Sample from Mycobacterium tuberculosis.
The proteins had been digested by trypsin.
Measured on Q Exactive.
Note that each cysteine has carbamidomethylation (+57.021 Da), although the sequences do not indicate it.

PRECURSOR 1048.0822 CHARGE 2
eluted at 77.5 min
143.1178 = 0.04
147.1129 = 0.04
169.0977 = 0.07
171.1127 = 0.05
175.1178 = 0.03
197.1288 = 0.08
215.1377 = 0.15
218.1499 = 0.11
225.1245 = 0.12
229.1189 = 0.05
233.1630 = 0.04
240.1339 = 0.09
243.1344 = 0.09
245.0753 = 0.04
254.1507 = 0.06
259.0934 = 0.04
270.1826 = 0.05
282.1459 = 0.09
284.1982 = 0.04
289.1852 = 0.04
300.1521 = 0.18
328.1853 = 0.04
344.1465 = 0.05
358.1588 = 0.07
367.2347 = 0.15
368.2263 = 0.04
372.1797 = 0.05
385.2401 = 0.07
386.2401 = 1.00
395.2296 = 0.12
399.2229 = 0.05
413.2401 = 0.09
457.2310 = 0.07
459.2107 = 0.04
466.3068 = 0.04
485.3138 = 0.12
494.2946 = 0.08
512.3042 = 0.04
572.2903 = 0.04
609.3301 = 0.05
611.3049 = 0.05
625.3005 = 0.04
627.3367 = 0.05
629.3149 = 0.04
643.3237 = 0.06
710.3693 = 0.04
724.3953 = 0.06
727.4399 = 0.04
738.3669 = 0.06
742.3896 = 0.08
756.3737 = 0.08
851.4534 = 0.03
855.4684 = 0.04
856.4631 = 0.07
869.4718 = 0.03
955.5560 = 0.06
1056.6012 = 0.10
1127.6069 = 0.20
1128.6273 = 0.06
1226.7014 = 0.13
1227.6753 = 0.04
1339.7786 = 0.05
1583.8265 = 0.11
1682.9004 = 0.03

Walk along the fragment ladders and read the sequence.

Precursor m/z 1048.0822, charge 2+, neutral mass 2094.150 Da.

y ladder, read from the C-terminal end, beginning with water plus a proton (19.018):
y1 147.1129: +128.0951 = K
y2 218.1499: +71.0370 = A
y3 289.1852: +71.0353 = A
y4 386.2401: +97.0549 = P
y5 485.3138: +99.0737 = V
y7 727.4399: +242.1261 = tentatively E + L/I, or K + N, order unknown
y8 856.4631: +129.0232 = E
y 1226.7014: +370.2383 = unidentified residues
y 1339.7786: +113.0772 = L/I
y 1682.9004: +343.1218 = unidentified residues
Going from the last y ion to the whole peptide (MH+): 412.26 = unidentified residues

Reading from the N-terminal end, the b series starts at a proton (1.007):
b2 243.1344: +242.1271 = tentatively E + L/I, or K + N, order unknown
b3 300.1521: +57.0177 = G
b4 413.2401: +113.0880 = L/I
b5 512.3042: +99.0641 = V
b6 627.3367: +115.0325 = D
b7 756.3737: +129.0370 = E
b8 869.4718: +113.0981 = L/I

These singly charged ions give only part of the sequence: [242.1271 Da]GLVDEL[370.2383 Da]E[242.1261 Da]VPAAK. L = Leu or Ile.

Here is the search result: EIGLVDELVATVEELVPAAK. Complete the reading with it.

Gap 242.1271 -> EI (242.127)
Gap 370.2383 -> VATV (370.222)
Gap 242.1261 -> EL (242.127)
Total: 2094.146 Da calculated, 2094.150 Da from the precursor.

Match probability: 0.99
Fragment annotation:
- int. IG-CO, 143.1178
- y1, 147.1129
- int. PA, 169.0977
- int. IG, 171.1127
- int. VP, 197.1288
- a2, 215.1377
- y2, 218.1499
- b2-H2O, 225.1245
- int. VE, 229.1189
- int. PAA, 240.1339
- b2, 243.1344
- int. DE, 245.0753
- int. EE, 259.0934
- int. GLV, 270.1826
- b3-H2O, 282.1459
- int. IGL, 284.1982
- y3, 289.1852
- b3, 300.1521
- int. LVD, 328.1853
- int. VDE, 344.1465
- int. DEL, 358.1588
- y4-H2O, 368.2263
- int. EEL, 372.1797
- y4, 386.2401
- b4-H2O, 395.2296
- b4, 413.2401
- int. LVDE, 457.2310
- int. TVEE, 459.2107
- y5, 485.3138
- b5-H2O, 494.2946
- b5, 512.3042
- b6-H2O, 609.3301
- b6, 627.3367
- y7, 727.4399
- b7-H2O, 738.3669
- b7, 756.3737
- b8-H2O, 851.4534
- y8, 856.4631
- b8, 869.4718
- y9, 955.5560
- y10, 1056.6012
- y12, 1226.7014
- y13, 1339.7786
- y15, 1583.8265
- y16, 1682.9004